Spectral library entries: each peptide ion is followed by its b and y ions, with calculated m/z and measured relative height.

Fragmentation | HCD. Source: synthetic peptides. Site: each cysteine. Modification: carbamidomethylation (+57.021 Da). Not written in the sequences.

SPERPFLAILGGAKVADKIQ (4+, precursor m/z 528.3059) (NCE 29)
x 493.785; relInt 100.0; assignment y10 2+
x 550.327; relInt 93.0; assignment y11 2+
x 449.743; relInt 47.0; assignment b8 2+
x 642.388; relInt 42.0; assignment y13 2+
x 898.478; relInt 41.0; assignment b8
x 642.711; relInt 37.0; assignment y18 3+
x 606.869; relInt 35.0; assignment y12 2+
x 414.224; relInt 29.0; assignment b7 2+
x 675.061; relInt 28.0; assignment y19 3+
x 714.357; relInt 24.0; assignment b6
x 147.076; relInt 22.0; assignment y1
x 506.285; relInt 19.0; assignment b9 2+
x 827.441; relInt 16.0; assignment b7
x 1011.562; relInt 16.0; assignment b9
x 574.320; relInt 12.0; assignment y5
x 357.682; relInt 11.0; assignment b6 2+
x 260.160; relInt 10.0; assignment y2
x 367.221; relInt 9.0; assignment y11 3+
x 673.388; relInt 9.0; assignment y6
x 185.092; relInt 8.0; assignment b2
x 465.274; relInt 8.0; assignment y9 2+
x 470.236; relInt 7.0; assignment b4
x 562.827; relInt 5.0; assignment b10 2+
x 599.696; relInt 5.0; assignment y17 3+
x 698.930; relInt 5.0; assignment y14 2+
x 235.622; relInt 4.0; assignment b4 2+
x 401.245; relInt 4.0; assignment y7 2+
x 503.282; relInt 4.0; assignment y4
x 655.367; relInt 4.0; assignment b13 2+
x 986.563; relInt 4.0; assignment y10
x 284.148; relInt 3.0; assignment b5 2+
x 388.255; relInt 3.0; assignment y3
x 404.915; relInt 3.0; assignment y12 3+
x 436.764; relInt 2.0; assignment y8 2+
x 547.663; relInt 2.0; assignment y16 3+
x 619.848; relInt 2.0; assignment b12 2+
x 801.483; relInt 2.0; assignment y7
x 861.981; relInt 2.0; assignment b17 2+
x 926.028; relInt 2.0; assignment b18 2+
x 337.198; relInt 1.0; assignment y6 2+
x 466.289; relInt 1.0; assignment y14 3+
x 820.990; relInt 1.0; assignment y16 2+
x 1099.647; relInt 1.0; assignment y11

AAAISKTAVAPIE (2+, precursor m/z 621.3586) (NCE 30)
x 358.197; relInt 100.0; assignment y3
x 884.520; relInt 64.0; assignment b10
x 214.119; relInt 30.0; assignment b3
x 429.234; relInt 30.0; assignment y4
x 813.483; relInt 23.0; assignment b9
x 148.060; relInt 18.0; assignment y1
x 143.081; relInt 17.0; assignment b2
x 915.515; relInt 16.0; assignment y9
x 261.145; relInt 15.0; assignment y2
x 714.414; relInt 15.0; assignment b8
x 327.203; relInt 9.0; assignment b4
x 442.764; relInt 9.0; assignment b10 2+
x 491.290; relInt 8.0; assignment b11 2+
x 643.377; relInt 6.0; assignment b7
x 414.235; relInt 5.0; assignment b5
x 407.245; relInt 4.0; assignment b9 2+
x 542.330; relInt 4.0; assignment b6
x 1028.599; relInt 4.0; assignment y10
x 828.483; relInt 3.0; assignment y8
x 1094.657; relInt 3.0; assignment b12
x 700.388; relInt 2.0; assignment y7
x 1099.636; relInt 2.0; assignment y11
x 357.711; relInt 1.0; assignment b8 2+
x 599.340; relInt 1.0; assignment y6

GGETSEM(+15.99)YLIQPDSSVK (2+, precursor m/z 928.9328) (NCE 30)
x 632.325; relInt 100.0; assignment y6
x 873.468; relInt 36.0; assignment y8
x 760.384; relInt 31.0; assignment y7
x 986.552; relInt 27.0; assignment y9
x 1149.615; relInt 19.0; assignment y10
x 420.245; relInt 17.0; assignment y4
x 244.093; relInt 8.0; assignment b3
x 1296.650; relInt 8.0; assignment y11
x 984.398; relInt 7.0; assignment b9
x 345.140; relInt 6.0; assignment b4
x 1097.482; relInt 6.0; assignment b10
x 147.113; relInt 5.0; assignment y1
x 708.250; relInt 5.0; assignment b7
x 871.314; relInt 5.0; assignment b8
x 246.181; relInt 4.0; assignment y2
x 333.213; relInt 4.0; assignment y3
x 561.215; relInt 4.0; assignment b6
x 115.050; relInt 3.0; assignment b2
x 432.173; relInt 3.0; assignment b5
x 1512.725; relInt 3.0; assignment y13

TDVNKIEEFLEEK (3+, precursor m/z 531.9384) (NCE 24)
x 689.367; relInt 100.0; assignment y11 2+
x 746.880; relInt 44.0; assignment y12 2+
x 217.082; relInt 35.0; assignment b2
x 639.832; relInt 32.0; assignment y10 2+
x 665.350; relInt 11.0; assignment y5
x 518.282; relInt 10.0; assignment y4
x 794.393; relInt 10.0; assignment y6
x 923.436; relInt 10.0; assignment y7
x 582.811; relInt 8.0; assignment y9 2+
x 276.155; relInt 7.0; assignment y2
x 405.198; relInt 6.0; assignment y3
x 1036.520; relInt 6.0; assignment y8
x 671.372; relInt 4.0; assignment b6
x 929.457; relInt 4.0; assignment b8
x 147.113; relInt 3.0; assignment y1
x 316.150; relInt 3.0; assignment b3
x 333.179; relInt 3.0; assignment y5 2+
x 400.711; relInt 3.0; assignment b7 2+
x 558.288; relInt 3.0; assignment b5
x 465.232; relInt 2.0; assignment b8 2+
x 538.767; relInt 2.0; assignment b9 2+
x 800.415; relInt 2.0; assignment b7
x 1076.526; relInt 2.0; assignment b9
x 430.193; relInt 1.0; assignment b4
x 1164.615; relInt 1.0; assignment y9

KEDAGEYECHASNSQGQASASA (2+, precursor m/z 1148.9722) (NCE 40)
x 373.172; relInt 100.0; assignment b3
x 177.087; relInt 95.6; assignment y2
x 630.273; relInt 76.1; assignment b6
x 922.379; relInt 56.5; assignment b8
x 793.336; relInt 54.4; assignment b7
x 444.209; relInt 52.2; assignment b4
x 1219.468; relInt 52.2; assignment b10
x 258.145; relInt 45.6; assignment b2
x 689.272; relInt 41.3; assignment b12 2+
x 789.810; relInt 41.3; assignment b14 2+
x 1082.410; relInt 41.3; assignment b9
x 882.350; relInt 39.1; assignment b16 2+
x 853.839; relInt 34.8; assignment b15 2+
x 645.756; relInt 32.6; assignment b11 2+
x 746.294; relInt 30.4; assignment b13 2+
x 1290.505; relInt 30.4; assignment b11
x 248.124; relInt 21.7; assignment y3
x 946.379; relInt 21.7; assignment b17 2+
x 501.230; relInt 19.6; assignment b5
x 406.193; relInt 13.0; assignment y5

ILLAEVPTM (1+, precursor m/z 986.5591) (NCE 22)
x 639.408; relInt 100.0; assignment b6
x 540.339; relInt 22.0; assignment b5
x 348.159; relInt 15.0; assignment y3
x 447.227; relInt 7.0; assignment y4
x 411.297; relInt 3.0; assignment b4
x 340.259; relInt 2.0; assignment b3
x 647.307; relInt 2.0; assignment y6
x 736.460; relInt 2.0; assignment b7
x 760.391; relInt 2.0; assignment y7
x 837.508; relInt 2.0; assignment b8
x 576.270; relInt 1.0; assignment y5

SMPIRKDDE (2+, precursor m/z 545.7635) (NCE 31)
x 436.727; relInt 100.0; assignment y7 2+
x 872.447; relInt 59.0; assignment y7
x 219.080; relInt 9.0; assignment b2
x 472.237; relInt 6.0; assignment b8 2+
x 502.247; relInt 5.0; assignment y8 2+
x 148.060; relInt 3.0; assignment y1
x 662.310; relInt 3.0; assignment y5
x 775.394; relInt 3.0; assignment y6
x 414.723; relInt 2.0; assignment b7 2+
x 713.413; relInt 2.0; assignment b6
x 506.209; relInt 1.0; assignment y4

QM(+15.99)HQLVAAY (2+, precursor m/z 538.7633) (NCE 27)
x 182.081; relInt 100.0; assignment y1
x 253.118; relInt 57.0; assignment y2
x 412.708; relInt 46.0; assignment b7 2+
x 824.408; relInt 44.0; assignment b7
x 377.189; relInt 39.0; assignment b6 2+
x 753.371; relInt 33.0; assignment b6
x 895.445; relInt 30.0; assignment b8
x 654.303; relInt 28.0; assignment b5
x 327.655; relInt 22.0; assignment b5 2+
x 324.155; relInt 11.0; assignment y3
x 448.226; relInt 11.0; assignment b8 2+
x 541.219; relInt 11.0; assignment b4
x 271.113; relInt 4.0; assignment b4 2+
x 413.160; relInt 4.0; assignment b3
x 423.224; relInt 1.0; assignment y4

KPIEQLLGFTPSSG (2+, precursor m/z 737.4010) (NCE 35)
x 347.156; relInt 100.0; assignment y4
x 250.103; relInt 17.0; assignment y3
x 163.071; relInt 14.0; assignment y2
x 1127.646; relInt 14.0; assignment b10
x 448.204; relInt 12.0; assignment y5
x 822.508; relInt 12.0; assignment b7
x 709.424; relInt 11.0; assignment b6
x 1026.598; relInt 11.0; assignment b9
x 879.530; relInt 10.0; assignment b8
x 339.239; relInt 8.0; assignment b3
x 596.340; relInt 5.0; assignment b5
x 226.155; relInt 4.0; assignment b2
x 564.327; relInt 3.0; assignment b10 2+
x 440.269; relInt 2.0; assignment b8 2+